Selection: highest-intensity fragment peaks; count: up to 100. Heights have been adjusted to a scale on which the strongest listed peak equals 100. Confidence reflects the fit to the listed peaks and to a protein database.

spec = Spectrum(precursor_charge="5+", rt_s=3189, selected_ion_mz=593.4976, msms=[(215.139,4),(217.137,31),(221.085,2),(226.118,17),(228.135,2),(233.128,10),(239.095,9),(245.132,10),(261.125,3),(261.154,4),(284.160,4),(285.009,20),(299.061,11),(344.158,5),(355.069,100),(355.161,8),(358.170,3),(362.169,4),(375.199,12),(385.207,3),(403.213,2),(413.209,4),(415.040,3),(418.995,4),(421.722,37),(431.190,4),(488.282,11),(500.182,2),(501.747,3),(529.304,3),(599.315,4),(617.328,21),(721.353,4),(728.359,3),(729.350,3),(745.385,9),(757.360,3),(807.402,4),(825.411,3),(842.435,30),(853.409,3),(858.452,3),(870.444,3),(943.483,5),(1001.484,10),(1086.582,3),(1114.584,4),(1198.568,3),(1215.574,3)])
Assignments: y2 +NK = 261.15 | y3 +N = 375.20 | y4 +I = 488.28 | y5 +E = 617.33 | y6 +Q = 745.39 | y7 +P = 842.44 | y7++ = 421.72 | y8 +T = 943.48 | b2 +IM = 245.13 | b8 = 1001.48 | b9 +I = 1114.58 | y3-NH3 = 358.17 | y5-H2O = 599.32 | y6-NH3 = 728.36 | y7-NH3 = 825.41 | y7-NH3++ = 413.21 | b13-H2O++ = 721.35 | a2 = 217.14 | a9 = 1086.58 | int(IT) = 215.14 | int(PQ) = 226.12 | int(IN) = 228.14 | int(PY-CO) = 233.13 | int(PY) = 261.13 | int(PYT-H2O) = 344.16 | int(PQE) = 355.16 | int(PYT) = 362.17
ID: IMQTYHINISGSNPYTSITPQEINNK, fairly confident
Elemental formula: C129H203N35O43S | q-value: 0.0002

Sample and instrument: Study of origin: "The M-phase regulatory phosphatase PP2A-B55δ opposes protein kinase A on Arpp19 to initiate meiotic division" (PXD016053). Taxon: Xenopus laevis. The proteins underwent trypsin digestion. MS/MS acquired on Q Exactive Plus.